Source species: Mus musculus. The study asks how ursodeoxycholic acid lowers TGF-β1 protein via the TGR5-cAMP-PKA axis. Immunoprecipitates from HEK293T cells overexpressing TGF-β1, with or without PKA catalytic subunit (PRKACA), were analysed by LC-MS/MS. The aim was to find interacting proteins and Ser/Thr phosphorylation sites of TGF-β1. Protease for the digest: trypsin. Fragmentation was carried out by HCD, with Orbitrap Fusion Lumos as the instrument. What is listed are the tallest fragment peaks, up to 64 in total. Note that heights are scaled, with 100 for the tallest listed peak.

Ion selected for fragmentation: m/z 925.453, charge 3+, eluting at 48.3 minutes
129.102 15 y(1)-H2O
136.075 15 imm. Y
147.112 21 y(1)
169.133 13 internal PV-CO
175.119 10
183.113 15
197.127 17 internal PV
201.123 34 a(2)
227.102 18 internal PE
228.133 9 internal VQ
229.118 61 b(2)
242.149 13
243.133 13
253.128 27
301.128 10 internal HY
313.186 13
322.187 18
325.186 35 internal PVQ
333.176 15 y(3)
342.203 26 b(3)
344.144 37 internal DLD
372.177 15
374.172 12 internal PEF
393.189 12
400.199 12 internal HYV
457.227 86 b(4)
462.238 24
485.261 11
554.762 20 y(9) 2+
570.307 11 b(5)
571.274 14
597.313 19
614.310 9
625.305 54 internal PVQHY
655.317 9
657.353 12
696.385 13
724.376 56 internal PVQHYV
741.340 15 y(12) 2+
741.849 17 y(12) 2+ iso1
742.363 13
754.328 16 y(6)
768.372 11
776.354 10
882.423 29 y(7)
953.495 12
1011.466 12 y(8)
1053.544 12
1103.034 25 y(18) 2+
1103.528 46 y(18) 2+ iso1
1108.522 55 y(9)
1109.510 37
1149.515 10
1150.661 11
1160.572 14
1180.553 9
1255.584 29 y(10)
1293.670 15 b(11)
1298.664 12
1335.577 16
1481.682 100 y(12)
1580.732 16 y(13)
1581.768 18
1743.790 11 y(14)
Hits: {"LDLDIPVQHYVPEFPEKEYEGEK": "favoured, 65%", "LDLDLPVQHYVPEFPEKEYEGEK": "outside chance, 30%"}